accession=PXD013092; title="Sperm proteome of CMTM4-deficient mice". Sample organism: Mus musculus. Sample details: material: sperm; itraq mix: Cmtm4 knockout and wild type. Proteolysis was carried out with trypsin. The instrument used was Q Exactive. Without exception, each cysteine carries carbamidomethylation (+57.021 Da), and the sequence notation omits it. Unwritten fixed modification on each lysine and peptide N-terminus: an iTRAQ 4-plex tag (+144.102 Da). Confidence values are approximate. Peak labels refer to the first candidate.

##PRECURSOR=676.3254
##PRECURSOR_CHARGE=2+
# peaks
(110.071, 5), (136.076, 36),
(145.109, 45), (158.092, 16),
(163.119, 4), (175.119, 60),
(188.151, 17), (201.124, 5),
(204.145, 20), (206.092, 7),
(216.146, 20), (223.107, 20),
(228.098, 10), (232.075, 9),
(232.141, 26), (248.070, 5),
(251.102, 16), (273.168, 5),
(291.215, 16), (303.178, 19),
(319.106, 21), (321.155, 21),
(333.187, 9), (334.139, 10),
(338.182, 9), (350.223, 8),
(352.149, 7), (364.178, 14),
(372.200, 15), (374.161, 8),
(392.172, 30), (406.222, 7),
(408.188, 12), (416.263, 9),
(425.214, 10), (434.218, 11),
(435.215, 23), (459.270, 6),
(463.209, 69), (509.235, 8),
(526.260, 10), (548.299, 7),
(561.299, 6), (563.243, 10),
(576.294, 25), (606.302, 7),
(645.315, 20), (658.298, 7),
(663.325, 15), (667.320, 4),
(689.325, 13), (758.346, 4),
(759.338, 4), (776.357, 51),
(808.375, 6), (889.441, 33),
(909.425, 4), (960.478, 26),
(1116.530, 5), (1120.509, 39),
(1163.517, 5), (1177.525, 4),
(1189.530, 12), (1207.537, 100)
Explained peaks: 175.119: y1 +R; 338.182: y2 +Y; 425.214: y3 +S; 526.260: y4 +T; 689.325: y5 +Y; 776.357: y6 +S; 889.441: y7 +I; 960.478: y8 +A; 1120.509: y9 +C; 232.141: b1 +S; 392.172: b2 +C; 463.209: b3 +A; 576.294: b4 +I; 663.325: b5 +S; 1177.525: b9; 158.092: y1-NH3; 321.155: y2-NH3; 408.188: y3-NH3; 509.235: y4-NH3; 758.346: y6-H2O; 759.338: y6-NH3; 374.161: b2-H2O; 645.315: b5-H2O; 808.375: b6-H2O; 909.425: b7-H2O; 204.145: a1; 364.178: a2; 435.215: a3; 548.299: a4; 667.320: parent-H2O^2; 201.124: internal IS; 223.107: internal SY-CO; 232.075: internal CA; 251.102: internal SY; 334.139: internal SYT-H2O; 352.149: internal SYT; 136.076: imm Y; 145.109: intact tag
Suggested sequence: SCAISYTSYR
Certainty: 0.99
Modifications: only the fixed ones
Formula: C55[13C]3H90N15[15N]O19S
Calculated monoisotopic mass: 1350.6360 Da
Mass error: +0.2 ppm
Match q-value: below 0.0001
Taxon: Mus musculus
Measured neutral mass: 1350.636 Da
Order taken from the database: none